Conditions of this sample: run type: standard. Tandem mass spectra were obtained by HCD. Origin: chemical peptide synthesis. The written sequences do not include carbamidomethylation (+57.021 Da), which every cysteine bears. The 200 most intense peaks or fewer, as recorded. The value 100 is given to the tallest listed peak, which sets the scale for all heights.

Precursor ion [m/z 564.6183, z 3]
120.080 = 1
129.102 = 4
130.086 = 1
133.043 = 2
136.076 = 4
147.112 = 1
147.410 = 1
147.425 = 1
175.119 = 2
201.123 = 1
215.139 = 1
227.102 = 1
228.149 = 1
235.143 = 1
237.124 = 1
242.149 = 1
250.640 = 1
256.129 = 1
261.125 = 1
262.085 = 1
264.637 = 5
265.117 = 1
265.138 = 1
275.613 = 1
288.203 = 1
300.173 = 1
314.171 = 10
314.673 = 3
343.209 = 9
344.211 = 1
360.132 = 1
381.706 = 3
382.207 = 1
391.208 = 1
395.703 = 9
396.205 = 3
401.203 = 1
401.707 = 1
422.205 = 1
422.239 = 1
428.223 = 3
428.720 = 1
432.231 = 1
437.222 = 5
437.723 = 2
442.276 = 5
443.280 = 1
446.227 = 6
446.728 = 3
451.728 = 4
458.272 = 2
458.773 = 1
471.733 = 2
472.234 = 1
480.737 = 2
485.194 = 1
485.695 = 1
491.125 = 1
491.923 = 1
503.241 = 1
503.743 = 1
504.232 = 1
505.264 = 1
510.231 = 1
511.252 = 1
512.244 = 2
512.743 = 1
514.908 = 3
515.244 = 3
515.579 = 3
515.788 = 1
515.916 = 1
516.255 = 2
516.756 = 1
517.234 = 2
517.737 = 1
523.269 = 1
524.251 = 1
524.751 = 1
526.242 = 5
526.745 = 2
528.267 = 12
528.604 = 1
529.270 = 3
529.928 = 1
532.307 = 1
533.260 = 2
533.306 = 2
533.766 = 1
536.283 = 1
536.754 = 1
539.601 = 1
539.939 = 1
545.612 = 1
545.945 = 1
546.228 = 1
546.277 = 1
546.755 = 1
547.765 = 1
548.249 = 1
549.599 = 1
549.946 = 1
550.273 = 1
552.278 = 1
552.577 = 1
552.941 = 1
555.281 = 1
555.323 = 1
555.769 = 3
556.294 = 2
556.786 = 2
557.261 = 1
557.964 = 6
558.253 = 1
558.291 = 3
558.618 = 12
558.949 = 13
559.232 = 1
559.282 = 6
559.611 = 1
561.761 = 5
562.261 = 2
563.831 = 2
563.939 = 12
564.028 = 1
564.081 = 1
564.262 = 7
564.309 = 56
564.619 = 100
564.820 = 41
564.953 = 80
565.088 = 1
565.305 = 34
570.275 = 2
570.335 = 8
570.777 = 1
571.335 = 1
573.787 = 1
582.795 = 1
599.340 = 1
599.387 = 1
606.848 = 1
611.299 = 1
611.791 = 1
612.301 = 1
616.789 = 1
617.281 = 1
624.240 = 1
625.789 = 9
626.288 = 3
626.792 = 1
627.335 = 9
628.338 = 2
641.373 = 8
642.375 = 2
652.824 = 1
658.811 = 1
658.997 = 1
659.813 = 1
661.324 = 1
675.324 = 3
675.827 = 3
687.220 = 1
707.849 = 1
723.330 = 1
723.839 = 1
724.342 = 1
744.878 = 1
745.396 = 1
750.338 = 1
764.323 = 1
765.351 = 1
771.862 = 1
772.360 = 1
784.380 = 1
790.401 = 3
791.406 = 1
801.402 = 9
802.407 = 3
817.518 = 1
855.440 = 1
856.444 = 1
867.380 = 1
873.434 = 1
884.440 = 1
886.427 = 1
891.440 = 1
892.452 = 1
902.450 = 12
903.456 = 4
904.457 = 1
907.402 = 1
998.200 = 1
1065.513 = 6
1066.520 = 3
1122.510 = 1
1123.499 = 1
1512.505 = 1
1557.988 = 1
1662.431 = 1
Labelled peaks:
175.119: y1 +R
343.209: y3 +PA
442.276: y4 +V
570.335: y5 +Q
641.373: y6 +A
801.402: y7 +C
401.203: y7 2+
902.450: y8 +T
451.728: y8 2+
1065.513: y9 +Y
533.260: y9 2+
582.795: y10 2+ +V
391.208: b3 +RFS
528.267: b4 +H
264.637: b4 2+
627.335: b5 +V
314.171: b5 2+
790.401: b6 +Y
395.703: b6 2+
891.440: b7 +T
446.227: b7 2+
526.242: b8 2+ +C
1122.510: b9 +A
561.761: b9 2+
625.789: b10 2+ +Q
675.324: b11 2+ +V
784.380: y7-NH3
884.440: y8-H2O
524.251: y9-H2O 2+
573.787: y10-H2O 2+
873.434: b7-H2O
437.222: b7-H2O 2+
517.234: b8-H2O 2+
616.789: b10-H2O 2+
617.281: b10-NH3 2+
599.340: a5
558.618: prec-H2O 3+
564.619: prec 3+
237.124: int. YT-CO
262.085: int. TC
265.117: int. YT
360.132: int. CAQ
120.080: imm(F)
133.043: imm(C(cam))
136.076: imm(Y)
265.138: b4 2+ 13C
314.673: b5 2+ 13C
344.211: y3 13C
396.205: b6 2+ 13C
401.707: y7 2+ 13C
437.723: b7-H2O 2+ 13C
443.280: y4 13C
446.728: b7 2+ 13C
517.737: b8-H2O 2+ 13C
524.751: y9-H2O 2+ 13C
526.745: b8 2+ 13C
529.270: b4 13C
533.766: y9 2+ 13C
558.949: prec-H2O 3+ 13C
559.282: prec-H2O 3+ 13C2
559.611: prec-H2O 3+ 13C3
562.261: b9 2+ 13C
564.953: prec 3+ 13C
571.335: y5 13C
626.288: b10 2+ 13C
626.792: b10 2+ 13C2
628.338: b5 13C
642.375: y6 13C
675.827: b11 2+ 13C
791.406: b6 13C
802.407: y7 13C
903.456: y8 13C
904.457: y8 13C2
1066.520: y9 13C
Best candidate: RFSHVYTCAQVPAR - 99%
Modified residues: only the fixed ones
Elemental formula: C74H114N24O20S
Calculated mass: 1690.8362 Da
Share of listed intensity explained: 61%
Bonds covered: 10 of 13
Observed mass: 1690.833 Da
Order not fixed by the main ion series: R1-S3, P12-A13